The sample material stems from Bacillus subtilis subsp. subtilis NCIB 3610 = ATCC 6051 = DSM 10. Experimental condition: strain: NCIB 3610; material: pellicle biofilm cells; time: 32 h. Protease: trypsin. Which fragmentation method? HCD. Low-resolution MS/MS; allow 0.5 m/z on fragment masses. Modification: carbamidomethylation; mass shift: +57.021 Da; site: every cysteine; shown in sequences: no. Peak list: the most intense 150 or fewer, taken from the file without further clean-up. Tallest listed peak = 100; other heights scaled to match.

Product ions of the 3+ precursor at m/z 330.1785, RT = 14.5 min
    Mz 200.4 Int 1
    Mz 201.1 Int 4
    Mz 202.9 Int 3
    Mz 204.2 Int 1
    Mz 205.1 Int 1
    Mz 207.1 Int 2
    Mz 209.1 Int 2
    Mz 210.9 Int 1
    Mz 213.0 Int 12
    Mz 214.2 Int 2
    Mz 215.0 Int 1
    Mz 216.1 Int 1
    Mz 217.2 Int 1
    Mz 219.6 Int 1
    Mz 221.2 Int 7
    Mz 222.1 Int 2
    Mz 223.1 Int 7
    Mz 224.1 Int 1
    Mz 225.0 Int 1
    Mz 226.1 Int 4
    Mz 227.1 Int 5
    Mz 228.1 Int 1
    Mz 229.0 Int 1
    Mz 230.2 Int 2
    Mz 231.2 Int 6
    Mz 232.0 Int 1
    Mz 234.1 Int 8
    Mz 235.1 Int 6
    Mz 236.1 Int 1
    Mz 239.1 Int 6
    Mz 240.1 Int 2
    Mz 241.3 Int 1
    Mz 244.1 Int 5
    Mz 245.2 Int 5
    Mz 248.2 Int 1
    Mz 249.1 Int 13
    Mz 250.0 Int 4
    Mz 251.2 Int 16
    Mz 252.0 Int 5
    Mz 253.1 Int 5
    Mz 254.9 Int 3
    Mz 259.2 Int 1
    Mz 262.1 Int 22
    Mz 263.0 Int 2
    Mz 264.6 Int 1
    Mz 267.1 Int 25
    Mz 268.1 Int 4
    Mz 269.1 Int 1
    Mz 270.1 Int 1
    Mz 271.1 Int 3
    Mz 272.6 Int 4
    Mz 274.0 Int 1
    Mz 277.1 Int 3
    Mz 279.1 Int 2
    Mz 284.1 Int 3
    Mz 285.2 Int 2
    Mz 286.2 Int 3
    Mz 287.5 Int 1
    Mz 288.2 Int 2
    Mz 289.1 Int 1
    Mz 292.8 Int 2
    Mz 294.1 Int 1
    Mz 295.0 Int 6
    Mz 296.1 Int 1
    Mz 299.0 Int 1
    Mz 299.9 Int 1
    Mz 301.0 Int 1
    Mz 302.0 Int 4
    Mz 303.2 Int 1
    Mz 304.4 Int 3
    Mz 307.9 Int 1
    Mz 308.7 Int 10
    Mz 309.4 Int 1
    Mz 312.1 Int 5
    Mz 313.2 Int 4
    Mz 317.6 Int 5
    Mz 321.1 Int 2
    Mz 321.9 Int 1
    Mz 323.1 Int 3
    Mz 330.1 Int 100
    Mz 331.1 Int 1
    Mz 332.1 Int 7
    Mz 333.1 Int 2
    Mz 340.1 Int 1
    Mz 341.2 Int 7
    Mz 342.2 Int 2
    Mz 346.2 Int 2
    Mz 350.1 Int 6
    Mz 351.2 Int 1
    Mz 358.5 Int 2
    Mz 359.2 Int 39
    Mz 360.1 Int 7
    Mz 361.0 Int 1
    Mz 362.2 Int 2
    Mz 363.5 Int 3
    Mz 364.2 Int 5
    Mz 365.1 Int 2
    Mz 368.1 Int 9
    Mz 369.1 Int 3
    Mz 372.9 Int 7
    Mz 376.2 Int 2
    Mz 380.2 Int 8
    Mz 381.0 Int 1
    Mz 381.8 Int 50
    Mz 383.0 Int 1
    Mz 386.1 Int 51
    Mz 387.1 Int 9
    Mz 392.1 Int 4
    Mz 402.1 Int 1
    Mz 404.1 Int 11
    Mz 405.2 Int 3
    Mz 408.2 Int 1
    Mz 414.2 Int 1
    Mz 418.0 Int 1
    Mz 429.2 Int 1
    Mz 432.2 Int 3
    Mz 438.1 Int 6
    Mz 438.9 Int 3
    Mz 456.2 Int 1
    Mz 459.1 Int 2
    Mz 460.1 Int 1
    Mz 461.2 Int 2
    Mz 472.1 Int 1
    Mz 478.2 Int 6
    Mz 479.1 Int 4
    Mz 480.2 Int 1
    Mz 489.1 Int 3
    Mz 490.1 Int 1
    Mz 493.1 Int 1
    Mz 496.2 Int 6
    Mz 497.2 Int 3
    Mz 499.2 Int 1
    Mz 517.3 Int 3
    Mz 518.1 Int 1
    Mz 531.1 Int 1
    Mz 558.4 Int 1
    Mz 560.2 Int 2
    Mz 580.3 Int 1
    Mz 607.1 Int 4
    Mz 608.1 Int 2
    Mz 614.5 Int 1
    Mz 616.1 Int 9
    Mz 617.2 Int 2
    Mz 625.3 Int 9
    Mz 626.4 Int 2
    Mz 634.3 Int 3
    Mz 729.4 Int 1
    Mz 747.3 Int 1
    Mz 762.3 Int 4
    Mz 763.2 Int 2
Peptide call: IIHEHPDK
Confidence in the match: 0.99
Modified residues: none | Formula: C44H69N13O13 | Calculated monoisotopic mass: 987.5138 Da | Bond coverage: 6 of 7 | Observed mass: 987.514 Da | Stretches of unproven order: D7-K8
Peak identities:
| m/z | ion |
|---|---|
| 227.1 | b2 |
| 244.1 | y2-H2O |
| 249.1 | y4 2+ or y6-H2O 3+ |
| 262.1 | y2 |
| 341.2 | y3-H2O |
| 359.2 | y3 |
| 360.1 | y3 isotope |
| 381.8 | y6 2+ |
| 438.1 | y7 2+ |
| 496.2 | y4 |
| 625.3 | y5 |
| 626.4 | y5 isotope |
| 762.3 | y6 |
| 763.2 | y6 isotope |